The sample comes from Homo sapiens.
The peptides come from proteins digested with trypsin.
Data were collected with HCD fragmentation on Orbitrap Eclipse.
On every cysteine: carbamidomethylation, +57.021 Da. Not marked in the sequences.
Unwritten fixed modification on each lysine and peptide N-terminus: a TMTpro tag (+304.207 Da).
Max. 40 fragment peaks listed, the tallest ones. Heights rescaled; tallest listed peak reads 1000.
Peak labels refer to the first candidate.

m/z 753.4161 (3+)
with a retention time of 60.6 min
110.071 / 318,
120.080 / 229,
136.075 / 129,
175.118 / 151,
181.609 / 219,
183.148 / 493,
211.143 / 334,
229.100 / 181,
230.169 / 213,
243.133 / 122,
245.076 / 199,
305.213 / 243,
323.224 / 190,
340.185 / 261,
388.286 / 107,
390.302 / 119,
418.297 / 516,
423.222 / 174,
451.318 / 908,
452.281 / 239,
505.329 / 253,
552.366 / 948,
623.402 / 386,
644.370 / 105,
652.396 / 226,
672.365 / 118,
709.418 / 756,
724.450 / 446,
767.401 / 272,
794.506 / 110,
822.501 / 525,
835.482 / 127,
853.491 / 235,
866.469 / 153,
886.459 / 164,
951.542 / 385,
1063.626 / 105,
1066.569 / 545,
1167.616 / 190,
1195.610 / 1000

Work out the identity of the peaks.
120.080 immonium F, 183.148 internal PL-CO, 211.143 internal PL, 243.133 internal LE, 245.076 internal ED, 305.213 tag ion, 340.185 internal EPL, 390.302 a1, 418.297 b1, 451.318 y1, 505.329 b2, 552.366 y2, 623.402 y3, 652.396 b3, 709.418 b4, 724.450 y4, 794.506 a5, 822.501 b5, 835.482 y5-H2O, 853.491 y5, 951.542 b6, 1063.626 y7, 1066.569 b7, 1167.616 a8, 1195.610 b8

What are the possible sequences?
LSFGLEDEPLETATK [0.99]

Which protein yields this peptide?
Erlin-2 (ERLIN2, O94905), residues 323 to 337.

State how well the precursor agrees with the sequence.
Since the calculated m/z is 753.4186, the error works out to -3.3 ppm.

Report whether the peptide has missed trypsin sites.
No missed sites.

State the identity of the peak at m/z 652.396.
The peak at m/z 652.396 is b3: the first 3 residues (LSF), charge 1+.